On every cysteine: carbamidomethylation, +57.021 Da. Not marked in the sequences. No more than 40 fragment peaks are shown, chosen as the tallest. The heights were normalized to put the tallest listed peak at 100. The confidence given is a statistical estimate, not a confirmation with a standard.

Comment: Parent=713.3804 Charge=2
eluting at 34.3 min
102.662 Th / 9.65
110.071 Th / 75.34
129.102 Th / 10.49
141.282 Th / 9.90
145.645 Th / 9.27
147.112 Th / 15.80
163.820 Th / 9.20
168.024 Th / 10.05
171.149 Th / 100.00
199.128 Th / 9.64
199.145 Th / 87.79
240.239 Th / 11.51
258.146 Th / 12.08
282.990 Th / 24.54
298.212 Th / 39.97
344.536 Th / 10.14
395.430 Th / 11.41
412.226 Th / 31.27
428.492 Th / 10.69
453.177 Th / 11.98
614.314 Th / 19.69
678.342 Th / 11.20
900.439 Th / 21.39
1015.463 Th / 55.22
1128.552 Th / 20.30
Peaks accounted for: 147.11 is y1 +K | 412.23 is y3 +HQ | 900.44 is y7 | 1015.46 is y8 +D | 1128.55 is y9 +L | 614.31 is y10^2+ +V | 199.15 is b2 +VV | 298.21 is b3 +V | 129.10 is y1-H2O | 258.15 is y2-NH3 | 171.15 is a2 | 110.07 is immonium H
ID: VVVLDSCQIHQK
Probability: 99%
Modifications: only the fixed ones | Molecular formula: C61H104N18O19S | Calculated mass: 1424.7446 Da | Mass error: +1.2 ppm | Share of listed intensity explained: 77% | Bonds covered: 6 of 11 | Precursor neutral mass: 1424.746 Da | Residues the ladder does not order: S6-I9, H10-Q11

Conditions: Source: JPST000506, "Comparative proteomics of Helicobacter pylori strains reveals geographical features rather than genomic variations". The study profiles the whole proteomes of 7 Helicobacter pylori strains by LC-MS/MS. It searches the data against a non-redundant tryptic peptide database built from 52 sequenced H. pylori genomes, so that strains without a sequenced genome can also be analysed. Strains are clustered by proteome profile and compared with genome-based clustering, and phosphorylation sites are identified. Recorded for this sample: organism: Helicobacter pylori. Proteins were proteolysed with trypsin.